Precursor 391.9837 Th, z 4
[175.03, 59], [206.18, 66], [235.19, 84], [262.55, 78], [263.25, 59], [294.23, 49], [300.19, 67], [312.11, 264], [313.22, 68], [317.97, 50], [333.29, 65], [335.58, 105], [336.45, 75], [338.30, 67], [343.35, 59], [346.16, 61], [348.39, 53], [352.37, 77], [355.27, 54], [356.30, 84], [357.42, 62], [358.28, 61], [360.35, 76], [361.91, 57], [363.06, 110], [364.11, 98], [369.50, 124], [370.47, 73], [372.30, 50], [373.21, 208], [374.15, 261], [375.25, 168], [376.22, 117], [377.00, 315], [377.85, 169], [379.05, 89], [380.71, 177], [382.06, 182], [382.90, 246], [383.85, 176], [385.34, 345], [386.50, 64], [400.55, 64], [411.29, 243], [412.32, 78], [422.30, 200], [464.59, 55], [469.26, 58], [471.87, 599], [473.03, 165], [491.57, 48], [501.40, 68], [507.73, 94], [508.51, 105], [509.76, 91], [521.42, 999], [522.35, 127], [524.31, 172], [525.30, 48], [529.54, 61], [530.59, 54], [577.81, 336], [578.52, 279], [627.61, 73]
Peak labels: 175.03 = y1 +R | 312.11 = y2 +H | 411.29 = y3 +V | 524.31 = y4 +L | 422.30 = b5²⁺ | 471.87 = b6²⁺ +V | 521.42 = b7²⁺ +V | 577.81 = b8²⁺ +L | 412.32 = y3 iso1 | 525.30 = y4 iso1
Suggested sequence: [TMT6plex]-VRDNEVVLVHR, probability 99%
Mods: a TMT 6/10/11-plex tag on the N-terminus
Mass error: +0.6 ppm
Explained intensity: 34%
Bonds covered: 6 of 10
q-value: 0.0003
Residues whose order the peaks leave open: V1-E5

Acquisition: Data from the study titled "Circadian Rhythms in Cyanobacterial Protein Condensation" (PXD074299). Biological source: Synechococcus elongatus PCC 7942 = FACHB-805. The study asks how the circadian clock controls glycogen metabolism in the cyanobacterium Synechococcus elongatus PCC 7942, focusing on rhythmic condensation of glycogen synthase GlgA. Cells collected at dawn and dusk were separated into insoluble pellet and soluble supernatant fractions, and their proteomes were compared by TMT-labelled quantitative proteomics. Conditions of this sample: strain: PCC 7942; time: dawn; extract: insoluble pellet fraction. Proteins were subjected to digestion with trypsin. Tandem mass spectra were obtained on Orbitrap Fusion Lumos by means of CID fragmentation. The fragment scans are low resolution (about ±0.5 m/z).